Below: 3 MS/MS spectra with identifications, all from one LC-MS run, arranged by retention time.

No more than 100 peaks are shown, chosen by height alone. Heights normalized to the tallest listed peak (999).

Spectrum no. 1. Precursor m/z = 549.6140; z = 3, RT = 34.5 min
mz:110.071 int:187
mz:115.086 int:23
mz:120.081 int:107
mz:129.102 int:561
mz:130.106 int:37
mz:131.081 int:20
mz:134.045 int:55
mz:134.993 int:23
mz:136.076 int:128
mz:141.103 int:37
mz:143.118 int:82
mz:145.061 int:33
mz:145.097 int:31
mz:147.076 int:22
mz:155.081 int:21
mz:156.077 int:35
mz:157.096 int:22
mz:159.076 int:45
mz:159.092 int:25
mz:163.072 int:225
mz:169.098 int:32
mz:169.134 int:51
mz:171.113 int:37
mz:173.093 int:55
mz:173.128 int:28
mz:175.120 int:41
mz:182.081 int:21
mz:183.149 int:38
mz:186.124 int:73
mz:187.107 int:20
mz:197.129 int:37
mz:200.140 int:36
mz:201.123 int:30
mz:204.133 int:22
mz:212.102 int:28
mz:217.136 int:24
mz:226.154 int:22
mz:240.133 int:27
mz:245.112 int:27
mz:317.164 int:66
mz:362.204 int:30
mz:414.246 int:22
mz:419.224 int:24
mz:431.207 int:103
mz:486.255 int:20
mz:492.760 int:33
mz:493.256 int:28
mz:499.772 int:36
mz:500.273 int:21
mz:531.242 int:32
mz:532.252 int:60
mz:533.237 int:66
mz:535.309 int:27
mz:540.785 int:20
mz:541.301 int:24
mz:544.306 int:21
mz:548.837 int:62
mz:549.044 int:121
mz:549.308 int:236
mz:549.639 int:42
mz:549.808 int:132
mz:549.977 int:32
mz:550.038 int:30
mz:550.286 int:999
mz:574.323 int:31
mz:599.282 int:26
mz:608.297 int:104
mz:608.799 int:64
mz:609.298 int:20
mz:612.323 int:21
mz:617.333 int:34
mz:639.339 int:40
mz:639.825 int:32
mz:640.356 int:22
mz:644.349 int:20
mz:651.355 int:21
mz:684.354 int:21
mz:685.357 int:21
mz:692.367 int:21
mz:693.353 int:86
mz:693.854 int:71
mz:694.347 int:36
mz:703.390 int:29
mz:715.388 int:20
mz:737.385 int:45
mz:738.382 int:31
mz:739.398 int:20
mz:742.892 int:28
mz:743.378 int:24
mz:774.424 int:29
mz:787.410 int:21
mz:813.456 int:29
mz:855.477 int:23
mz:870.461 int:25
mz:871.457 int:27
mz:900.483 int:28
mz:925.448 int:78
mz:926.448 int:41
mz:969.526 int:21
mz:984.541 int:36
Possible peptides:
1) SSKKGEPVSAEDLGVSG | very likely
Matched peaks:
ion	m/z
y2	163.072
b12²⁺	608.297
b14²⁺	693.353
b14²⁺ iso1	693.854
b12²⁺ iso1	608.799
b6	617.333
y2-H2O	145.061
b8	813.456
b9	900.483
b15²⁺	742.892
b12-H2O²⁺	599.282
a2	147.076
b14-H2O²⁺	684.354
b12²⁺ iso2	609.298
b10²⁺	486.255

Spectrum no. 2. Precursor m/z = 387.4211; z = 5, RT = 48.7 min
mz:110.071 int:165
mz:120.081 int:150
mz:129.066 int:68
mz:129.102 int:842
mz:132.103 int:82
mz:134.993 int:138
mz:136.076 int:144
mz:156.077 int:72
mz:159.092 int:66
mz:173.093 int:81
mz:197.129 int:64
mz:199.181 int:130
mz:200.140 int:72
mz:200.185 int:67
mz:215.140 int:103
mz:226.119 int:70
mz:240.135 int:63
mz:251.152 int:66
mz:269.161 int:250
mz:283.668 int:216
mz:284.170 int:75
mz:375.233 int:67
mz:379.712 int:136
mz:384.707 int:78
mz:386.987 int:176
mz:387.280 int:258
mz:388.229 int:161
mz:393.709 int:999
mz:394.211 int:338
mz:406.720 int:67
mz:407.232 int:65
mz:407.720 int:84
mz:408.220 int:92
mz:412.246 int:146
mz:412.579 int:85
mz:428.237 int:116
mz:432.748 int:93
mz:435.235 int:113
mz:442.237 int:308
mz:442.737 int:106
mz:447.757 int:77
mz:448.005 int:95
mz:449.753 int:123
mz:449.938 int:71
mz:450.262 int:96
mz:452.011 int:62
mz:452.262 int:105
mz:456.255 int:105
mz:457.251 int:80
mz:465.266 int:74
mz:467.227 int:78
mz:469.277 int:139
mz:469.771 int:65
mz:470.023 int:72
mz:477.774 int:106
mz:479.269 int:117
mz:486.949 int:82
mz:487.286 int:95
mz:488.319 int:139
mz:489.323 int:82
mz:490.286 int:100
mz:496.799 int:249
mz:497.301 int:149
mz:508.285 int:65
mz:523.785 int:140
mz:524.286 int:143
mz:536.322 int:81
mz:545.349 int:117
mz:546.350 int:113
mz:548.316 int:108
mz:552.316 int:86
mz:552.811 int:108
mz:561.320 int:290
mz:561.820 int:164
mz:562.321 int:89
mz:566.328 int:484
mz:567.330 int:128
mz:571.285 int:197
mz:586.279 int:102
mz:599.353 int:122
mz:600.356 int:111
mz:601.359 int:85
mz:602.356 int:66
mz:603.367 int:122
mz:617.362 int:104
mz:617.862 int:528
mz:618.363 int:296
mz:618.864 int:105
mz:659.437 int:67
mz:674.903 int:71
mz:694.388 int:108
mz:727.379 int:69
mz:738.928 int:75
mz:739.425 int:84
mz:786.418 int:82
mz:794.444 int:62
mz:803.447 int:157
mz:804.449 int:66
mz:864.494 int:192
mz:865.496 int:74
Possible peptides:
1) GAKAEEILEKGLKVREY | near certain
Matched peaks:
ion	m/z
y10²⁺	617.862
y10²⁺ iso1	618.363
y9²⁺	561.320
y8²⁺	496.799
y7	864.494
y9²⁺ iso1	561.820
y13²⁺	803.447
b3-H2O²⁺	120.081
y8²⁺ iso1	497.301
y10³⁺	412.246
imm. Y	136.076
y5	694.388
y9-NH3²⁺	552.811
y10²⁺ iso2	618.864
b6	586.279
y7²⁺	432.748
y9²⁺ iso2	562.321
y9-H2O²⁺	552.316
y10³⁺ iso1	412.579
y12²⁺ iso1	739.425
y3	467.227
y12²⁺	738.928
y7 iso1	865.496
y11³⁺	449.938
b2	129.066
b3-NH3	240.135
b8-H2O	794.444

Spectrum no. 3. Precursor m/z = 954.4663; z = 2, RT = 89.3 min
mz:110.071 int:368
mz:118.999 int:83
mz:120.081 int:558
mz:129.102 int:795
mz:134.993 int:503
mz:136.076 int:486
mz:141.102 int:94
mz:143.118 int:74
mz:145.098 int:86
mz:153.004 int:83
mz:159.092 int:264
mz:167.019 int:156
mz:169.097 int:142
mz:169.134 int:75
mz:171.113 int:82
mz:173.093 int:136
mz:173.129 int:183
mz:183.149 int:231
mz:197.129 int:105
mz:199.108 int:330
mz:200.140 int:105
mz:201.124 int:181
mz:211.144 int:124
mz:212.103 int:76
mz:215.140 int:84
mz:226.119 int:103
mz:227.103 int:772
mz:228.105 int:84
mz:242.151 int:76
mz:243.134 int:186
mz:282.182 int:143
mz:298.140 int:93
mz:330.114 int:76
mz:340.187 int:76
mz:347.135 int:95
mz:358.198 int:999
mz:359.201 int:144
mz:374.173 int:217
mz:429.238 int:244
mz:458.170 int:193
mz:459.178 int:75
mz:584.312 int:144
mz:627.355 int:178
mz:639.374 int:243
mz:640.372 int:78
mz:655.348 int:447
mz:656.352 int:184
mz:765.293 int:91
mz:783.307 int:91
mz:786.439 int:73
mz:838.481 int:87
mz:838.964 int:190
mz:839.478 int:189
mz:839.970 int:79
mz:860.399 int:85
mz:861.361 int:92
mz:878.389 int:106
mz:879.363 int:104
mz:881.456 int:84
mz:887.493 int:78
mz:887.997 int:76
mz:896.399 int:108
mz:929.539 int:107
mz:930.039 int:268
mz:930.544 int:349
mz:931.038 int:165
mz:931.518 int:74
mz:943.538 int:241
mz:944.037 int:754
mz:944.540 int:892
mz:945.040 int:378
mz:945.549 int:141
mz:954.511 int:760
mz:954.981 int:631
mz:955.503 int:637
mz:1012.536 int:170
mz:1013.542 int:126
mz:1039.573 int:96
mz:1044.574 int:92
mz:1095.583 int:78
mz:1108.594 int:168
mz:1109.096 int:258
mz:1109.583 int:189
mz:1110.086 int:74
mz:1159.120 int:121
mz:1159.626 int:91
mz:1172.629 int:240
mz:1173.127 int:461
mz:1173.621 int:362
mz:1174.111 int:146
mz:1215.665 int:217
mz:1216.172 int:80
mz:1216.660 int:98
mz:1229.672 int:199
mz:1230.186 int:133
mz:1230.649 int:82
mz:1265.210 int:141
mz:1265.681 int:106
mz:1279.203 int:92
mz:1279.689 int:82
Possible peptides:
1) YTNSSTEIPEFPIAPEI | very likely
Matched peaks:
ion	m/z
y3	358.198
imm. F	120.081
imm. Y	136.076
int PEFPIA	655.348
y4	429.238
y6	639.374
int PEF	374.173
y2-H2O	243.134
int PEFPIA iso1	656.352
y9	1012.536
y3 iso1	359.201
int PEFPI	584.312
int PIA	282.182
y9 iso1	1013.542
b8	896.399
b8-H2O	878.389
b8-NH3	879.363
int APE	298.140
b7	783.307
y6 iso1	640.372
y3-H2O	340.187
y7	786.439

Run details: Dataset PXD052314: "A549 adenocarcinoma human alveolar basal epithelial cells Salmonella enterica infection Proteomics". The study covers Escherichia coli and Homo sapiens. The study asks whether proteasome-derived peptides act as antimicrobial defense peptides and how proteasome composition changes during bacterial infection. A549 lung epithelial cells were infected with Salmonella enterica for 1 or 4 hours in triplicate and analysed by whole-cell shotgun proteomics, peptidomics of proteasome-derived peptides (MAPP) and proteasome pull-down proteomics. A549 cells infected with Salmonella enterica; MAPP proteasome-peptide isolation, proteasome pull-down and whole-cell extract; trypsin digestion for shotgun; label-free LC-MS/MS on Orbitrap Exploris 480. Take into account that no protease digestion was applied to these peptides. Instrument used: Orbitrap Exploris 480. Fragmentation used: HCD.